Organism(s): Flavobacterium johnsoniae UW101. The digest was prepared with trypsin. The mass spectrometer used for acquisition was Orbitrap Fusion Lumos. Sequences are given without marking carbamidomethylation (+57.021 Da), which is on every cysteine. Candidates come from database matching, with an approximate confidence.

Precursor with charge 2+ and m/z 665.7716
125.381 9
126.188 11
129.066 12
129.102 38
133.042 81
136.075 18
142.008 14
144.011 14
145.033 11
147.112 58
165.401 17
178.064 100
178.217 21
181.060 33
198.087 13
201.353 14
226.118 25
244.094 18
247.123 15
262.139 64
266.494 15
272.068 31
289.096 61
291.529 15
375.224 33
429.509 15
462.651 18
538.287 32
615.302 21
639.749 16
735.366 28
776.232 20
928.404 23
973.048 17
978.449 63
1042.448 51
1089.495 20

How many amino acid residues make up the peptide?
Length: 10 residues.

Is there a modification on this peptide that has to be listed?
Yes, this peptide carries oxidation on M6.

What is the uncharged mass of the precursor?
By the relation M = (m/z − 1.00728) × 2, M is 1329.529 Da.

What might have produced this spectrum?
1. CQNENM(+15.99)YLDK (prob. 0.99)

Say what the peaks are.
147.112 [y1+], 262.139 [y2+], 375.224 [y3+], 538.287 [y4+], 928.404 [y7+], 1042.448 [y8+], 289.096 [b2+], 129.102 [y1-H2O+], 735.366 [y6-CH4SO+], 978.449 [y8-CH4SO+], 272.068 [b2-NH3+], 776.232 [b6-NH3+], 133.042 [a1+], 244.094 [internal NE], 136.075 [immonium Y]

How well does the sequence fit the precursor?
Error in ppm: -3.2 (calculated m/z 665.7737).

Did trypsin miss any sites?
It has none.

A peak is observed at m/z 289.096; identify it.
m/z 289.096 is labelled b2+, which refers to the first 2 residues (CQ), charge 1+.